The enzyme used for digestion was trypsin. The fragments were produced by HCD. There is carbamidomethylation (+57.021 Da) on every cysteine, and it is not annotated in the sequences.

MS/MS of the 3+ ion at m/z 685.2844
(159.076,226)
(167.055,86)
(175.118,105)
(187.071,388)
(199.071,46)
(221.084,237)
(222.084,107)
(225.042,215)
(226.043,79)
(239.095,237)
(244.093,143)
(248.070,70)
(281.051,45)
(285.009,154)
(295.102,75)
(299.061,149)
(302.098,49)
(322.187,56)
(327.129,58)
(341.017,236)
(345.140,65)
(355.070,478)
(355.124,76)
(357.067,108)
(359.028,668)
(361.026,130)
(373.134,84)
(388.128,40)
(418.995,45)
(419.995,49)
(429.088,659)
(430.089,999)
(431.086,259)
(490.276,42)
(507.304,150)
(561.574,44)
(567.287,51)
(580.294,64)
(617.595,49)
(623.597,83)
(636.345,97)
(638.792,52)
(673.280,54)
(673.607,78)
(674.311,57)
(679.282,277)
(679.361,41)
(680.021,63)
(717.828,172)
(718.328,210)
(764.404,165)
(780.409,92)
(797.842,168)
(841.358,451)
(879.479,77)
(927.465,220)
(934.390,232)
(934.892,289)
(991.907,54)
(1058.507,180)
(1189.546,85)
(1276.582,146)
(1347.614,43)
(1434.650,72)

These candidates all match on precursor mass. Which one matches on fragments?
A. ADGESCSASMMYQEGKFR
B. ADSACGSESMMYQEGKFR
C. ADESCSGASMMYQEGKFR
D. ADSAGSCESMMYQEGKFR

A, i.e. ADGESCSASMMYQEGKFR. The b and y ions that match come to 21 for A, 14 for B, 15 for C and 14 for D.

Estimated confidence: 0.99
Peak assignments:
mz,ion
841.358,y(14)^2
187.071,b(2)
934.892,y(16)^2 iso1
679.282,p-18^3
934.390,y(16)^2
159.076,a(2)
927.465,y(7)
718.328,y(12)^2 iso1
1058.507,y(8)
717.828,y(12)^2
797.842,y(13)^2
764.404,y(6)
507.304,y(4)
1276.582,y(10)
244.093,b(3)
175.118,y(1)
636.345,y(5)
1189.546,y(9)
373.134,b(4)
355.124,b(4)-18
1434.650,y(12)
345.140,a(4)
674.311,y(11)^2
322.187,y(2)
991.907,y(17)^2
638.792,y(10)^2
302.098,internal DGE
1347.614,y(11)
490.276,y(4)-17